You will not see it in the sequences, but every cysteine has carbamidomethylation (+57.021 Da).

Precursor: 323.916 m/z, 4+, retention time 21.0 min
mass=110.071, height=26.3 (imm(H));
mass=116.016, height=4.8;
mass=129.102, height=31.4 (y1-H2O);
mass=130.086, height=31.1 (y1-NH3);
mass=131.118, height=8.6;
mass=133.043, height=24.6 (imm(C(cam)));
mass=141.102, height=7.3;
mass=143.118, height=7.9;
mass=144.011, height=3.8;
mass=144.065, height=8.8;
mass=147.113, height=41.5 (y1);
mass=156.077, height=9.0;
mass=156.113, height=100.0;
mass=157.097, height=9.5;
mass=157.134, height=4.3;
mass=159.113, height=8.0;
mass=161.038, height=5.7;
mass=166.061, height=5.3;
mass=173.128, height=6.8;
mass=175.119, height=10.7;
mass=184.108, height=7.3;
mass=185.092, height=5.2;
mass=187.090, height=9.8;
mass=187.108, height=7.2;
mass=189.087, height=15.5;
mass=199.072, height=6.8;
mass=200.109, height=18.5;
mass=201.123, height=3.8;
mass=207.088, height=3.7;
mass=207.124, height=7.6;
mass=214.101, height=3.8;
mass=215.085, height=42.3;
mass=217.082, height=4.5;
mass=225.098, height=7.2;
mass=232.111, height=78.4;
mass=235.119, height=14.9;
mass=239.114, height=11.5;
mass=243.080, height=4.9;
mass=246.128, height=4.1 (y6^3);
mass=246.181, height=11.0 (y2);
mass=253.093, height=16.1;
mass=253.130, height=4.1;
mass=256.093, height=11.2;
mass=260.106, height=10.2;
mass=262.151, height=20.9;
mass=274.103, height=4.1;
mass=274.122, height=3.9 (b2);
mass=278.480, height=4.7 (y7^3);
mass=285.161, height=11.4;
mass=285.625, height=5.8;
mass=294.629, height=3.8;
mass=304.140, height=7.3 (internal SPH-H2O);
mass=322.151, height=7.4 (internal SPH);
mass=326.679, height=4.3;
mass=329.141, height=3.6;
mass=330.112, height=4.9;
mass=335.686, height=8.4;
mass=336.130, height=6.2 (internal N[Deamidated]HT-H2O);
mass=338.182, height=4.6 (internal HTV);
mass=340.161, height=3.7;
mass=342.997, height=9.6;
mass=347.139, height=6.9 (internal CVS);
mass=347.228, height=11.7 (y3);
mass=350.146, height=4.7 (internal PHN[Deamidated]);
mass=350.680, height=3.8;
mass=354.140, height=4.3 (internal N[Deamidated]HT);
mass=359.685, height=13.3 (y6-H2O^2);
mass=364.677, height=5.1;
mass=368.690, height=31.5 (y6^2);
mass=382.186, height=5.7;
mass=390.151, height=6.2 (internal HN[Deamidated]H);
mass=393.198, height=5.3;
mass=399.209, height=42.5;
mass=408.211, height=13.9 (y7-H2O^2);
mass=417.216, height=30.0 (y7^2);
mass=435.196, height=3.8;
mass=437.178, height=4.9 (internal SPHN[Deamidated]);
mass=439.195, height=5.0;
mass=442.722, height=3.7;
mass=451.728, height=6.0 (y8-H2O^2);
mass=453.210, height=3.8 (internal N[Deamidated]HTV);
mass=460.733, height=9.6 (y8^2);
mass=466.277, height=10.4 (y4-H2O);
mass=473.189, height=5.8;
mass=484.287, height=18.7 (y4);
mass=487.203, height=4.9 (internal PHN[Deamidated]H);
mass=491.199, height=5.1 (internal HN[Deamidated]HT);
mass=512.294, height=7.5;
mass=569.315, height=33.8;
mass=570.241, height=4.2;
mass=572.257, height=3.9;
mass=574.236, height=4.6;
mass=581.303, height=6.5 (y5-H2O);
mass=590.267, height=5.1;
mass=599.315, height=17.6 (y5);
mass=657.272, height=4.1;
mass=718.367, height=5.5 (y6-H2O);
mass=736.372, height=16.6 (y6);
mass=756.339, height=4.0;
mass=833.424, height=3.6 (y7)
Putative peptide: ICVSPHN[Deamidated]HTVK
Confidence in the match: 0.99
Alternatives: nothing close
Chemical formula: C55H89N17O17S | Calculated monoisotopic mass: 1291.6343 Da | Matched intensity: 38% | Bonds covered: 9 of 10 | Species: Homo sapiens | Precursor neutral mass: 1291.635 Da | Order not fixed by the main ion series: I1-C2

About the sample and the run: Sample: Homo sapiens. Sample conditions: clinical group: histologically normal; time: adult; material: pancreas; extract: basic reversed-phase peptide fractionation; method: basic reversed-phase fractionation, LTQ Orbitrap Elite; fraction: 02. Enzymatic digestion was performed using trypsin. The data were collected using HCD fragmentation.